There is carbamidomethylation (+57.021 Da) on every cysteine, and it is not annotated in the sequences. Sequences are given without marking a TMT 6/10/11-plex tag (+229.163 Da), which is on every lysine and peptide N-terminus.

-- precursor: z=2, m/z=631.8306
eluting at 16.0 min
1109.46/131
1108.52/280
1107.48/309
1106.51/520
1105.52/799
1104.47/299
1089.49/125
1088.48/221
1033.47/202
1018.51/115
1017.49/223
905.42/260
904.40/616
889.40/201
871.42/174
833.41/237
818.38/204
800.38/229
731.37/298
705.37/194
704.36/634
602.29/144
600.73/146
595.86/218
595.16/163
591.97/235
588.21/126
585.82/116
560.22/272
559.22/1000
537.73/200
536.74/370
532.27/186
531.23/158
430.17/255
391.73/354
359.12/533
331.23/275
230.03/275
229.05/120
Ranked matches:
  EAEATSAQAR 99%
Elemental formula: C48[13C]4H88N15[15N]O20
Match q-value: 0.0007
Measured neutral mass: 1261.647 Da
Residues whose order the peaks leave open: A4-T5
Peak annotations: y2-17 229.05 | a1 331.23 | b1 359.12 | b2 430.17 | a3 531.23 | y5 532.27 | b3 559.22 | b3 isotope 560.22 | a4 602.29 | y7 704.36 | y7 isotope 705.37 | b5 731.37 | b6-18 800.38 | b6 818.38 | y8 833.41 | b7-18 871.42 | b7 889.40 | y9 904.40 | y9 isotope 905.42 | b8 1017.49 | b8 isotope 1018.51 | b9 1088.48 | b9 isotope 1089.49

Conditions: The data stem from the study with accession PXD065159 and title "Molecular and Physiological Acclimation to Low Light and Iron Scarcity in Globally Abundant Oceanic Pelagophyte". Taxonomy: Pelagomonas calceolata. Digestion protease: trypsin. The mass spectrometer used was LTQ Orbitrap Velos, with CID as the fragmentation method. Fragments were measured at unit resolution, so match them within 0.5 m/z.